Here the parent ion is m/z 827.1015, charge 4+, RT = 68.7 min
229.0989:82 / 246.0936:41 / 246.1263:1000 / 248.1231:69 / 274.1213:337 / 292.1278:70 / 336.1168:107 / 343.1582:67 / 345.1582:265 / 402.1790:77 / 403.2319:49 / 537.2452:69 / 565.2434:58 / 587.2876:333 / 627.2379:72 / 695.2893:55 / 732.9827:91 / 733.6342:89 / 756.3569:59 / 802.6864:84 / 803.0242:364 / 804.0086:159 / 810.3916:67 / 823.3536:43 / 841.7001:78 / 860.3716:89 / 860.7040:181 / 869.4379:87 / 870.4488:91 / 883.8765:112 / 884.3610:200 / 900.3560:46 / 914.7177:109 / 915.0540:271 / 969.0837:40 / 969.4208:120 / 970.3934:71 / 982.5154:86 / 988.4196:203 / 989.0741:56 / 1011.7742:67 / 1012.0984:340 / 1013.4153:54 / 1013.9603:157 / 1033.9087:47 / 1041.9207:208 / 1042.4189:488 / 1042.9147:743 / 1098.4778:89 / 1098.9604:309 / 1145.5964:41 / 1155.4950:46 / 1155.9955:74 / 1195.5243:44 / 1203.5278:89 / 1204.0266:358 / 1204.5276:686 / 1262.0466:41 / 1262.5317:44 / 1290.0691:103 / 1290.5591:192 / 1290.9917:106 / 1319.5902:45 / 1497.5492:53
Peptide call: C(cam)LAGYYGDPIIGSGDHC(cam)RPC(cam)PC(cam)PDGPNSGR, probability 90%
Bond coverage: 9 of 29; Observed mass: 3304.377 Da; Order not shown by the fragments: C1-L2, Y6-D8, P9-I11, S13-D15, H16-D24, G25-R30
Assigned peaks: a2 246.13, b2 274.12, internal AGY 292.13, internal YGD 336.12, b3 345.16, b4 402.18, a5 537.25, b5 565.24, y6 587.29, y22^3 802.69, y15^2 883.88, b8 900.36, b18-17^2 988.42, y18^2 1013.42, y19^2 1041.92, y19^2 iso1 1042.42, y19^2 iso2 1042.91, y22^2 1203.53

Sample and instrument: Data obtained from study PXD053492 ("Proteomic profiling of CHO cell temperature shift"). The sample was sourced from Cricetulus griseus. Proteolytic enzyme: trypsin. Spectra were acquired by HCD fragmentation; the instrument was Orbitrap Eclipse.